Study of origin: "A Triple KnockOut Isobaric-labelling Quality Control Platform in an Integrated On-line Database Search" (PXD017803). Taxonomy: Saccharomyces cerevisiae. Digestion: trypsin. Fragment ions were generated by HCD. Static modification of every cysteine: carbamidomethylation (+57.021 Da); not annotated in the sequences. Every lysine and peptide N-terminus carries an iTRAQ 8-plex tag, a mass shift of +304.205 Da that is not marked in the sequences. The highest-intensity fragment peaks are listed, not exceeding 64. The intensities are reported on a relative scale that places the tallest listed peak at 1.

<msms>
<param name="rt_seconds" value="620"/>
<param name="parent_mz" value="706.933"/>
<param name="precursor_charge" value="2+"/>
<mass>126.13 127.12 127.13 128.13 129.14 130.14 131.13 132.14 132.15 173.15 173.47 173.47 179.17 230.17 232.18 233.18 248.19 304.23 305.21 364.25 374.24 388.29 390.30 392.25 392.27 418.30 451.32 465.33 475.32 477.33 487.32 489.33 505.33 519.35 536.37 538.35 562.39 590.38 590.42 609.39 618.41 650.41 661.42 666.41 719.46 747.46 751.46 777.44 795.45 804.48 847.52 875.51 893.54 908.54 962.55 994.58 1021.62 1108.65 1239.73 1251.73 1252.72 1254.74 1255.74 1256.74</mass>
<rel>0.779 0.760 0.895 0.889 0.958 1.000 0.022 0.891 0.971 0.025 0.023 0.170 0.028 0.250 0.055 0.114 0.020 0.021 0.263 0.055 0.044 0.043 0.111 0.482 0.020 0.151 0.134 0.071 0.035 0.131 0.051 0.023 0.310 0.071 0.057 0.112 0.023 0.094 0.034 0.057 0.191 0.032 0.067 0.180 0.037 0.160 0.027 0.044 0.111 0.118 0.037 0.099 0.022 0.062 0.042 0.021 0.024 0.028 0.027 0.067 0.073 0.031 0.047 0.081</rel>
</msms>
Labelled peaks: 451.32 [y1], 538.35 [y2], 609.39 [y3], 666.41 [y4], 795.45 [y5], 908.54 [y6], 1021.62 [y7], 392.25 [b1], 505.33 [b2], 618.41 [b3], 747.46 [b4], 804.48 [b5], 875.51 [b6], 962.55 [b7], 777.44 [y5-H2O], 487.32 [b2-H2O], 364.25 [a1], 477.33 [a2], 590.42 [a3], 719.46 [a4], 847.52 [a6], 305.21 [whole tag]
Potential peptides:
1) SIIEGASK [99%]
Modified residues: only the fixed ones
Elemental formula: C48[13C]14H109N15[15N]2O19
Calculated mass: 1411.8496 Da
Bond coverage: 7 of 7
From protein: Threonine synthase (THR4, P16120)